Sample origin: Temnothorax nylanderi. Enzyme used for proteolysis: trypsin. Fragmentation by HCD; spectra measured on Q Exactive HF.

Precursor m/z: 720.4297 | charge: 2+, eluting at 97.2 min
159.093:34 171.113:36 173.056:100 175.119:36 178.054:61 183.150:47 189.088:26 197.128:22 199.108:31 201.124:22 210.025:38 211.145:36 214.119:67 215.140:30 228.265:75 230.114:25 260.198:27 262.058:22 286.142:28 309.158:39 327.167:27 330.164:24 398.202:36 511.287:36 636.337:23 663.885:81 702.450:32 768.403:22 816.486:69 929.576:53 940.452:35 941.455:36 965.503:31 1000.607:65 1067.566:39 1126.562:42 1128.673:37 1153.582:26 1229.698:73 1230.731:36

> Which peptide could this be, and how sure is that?
  IPTQALNSLELLK: 99%

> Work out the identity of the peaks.
183.150 → a2
211.145 → b2
260.198 → y2
309.158 → internal PTQ-H2O
327.167 → internal PTQ
330.164 → internal SLE
398.202 → internal PTQA
511.287 → b5
663.885 → y12++
702.450 → y6
816.486 → y7
929.576 → y8
1000.607 → y9
1067.566 → b10
1128.673 → y10
1229.698 → y11

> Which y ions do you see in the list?
y2, y6, y7, y8, y9, y10, y11 and y12.

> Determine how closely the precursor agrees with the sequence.
That is an error of +3.7 ppm, since the calculated m/z is 720.4270.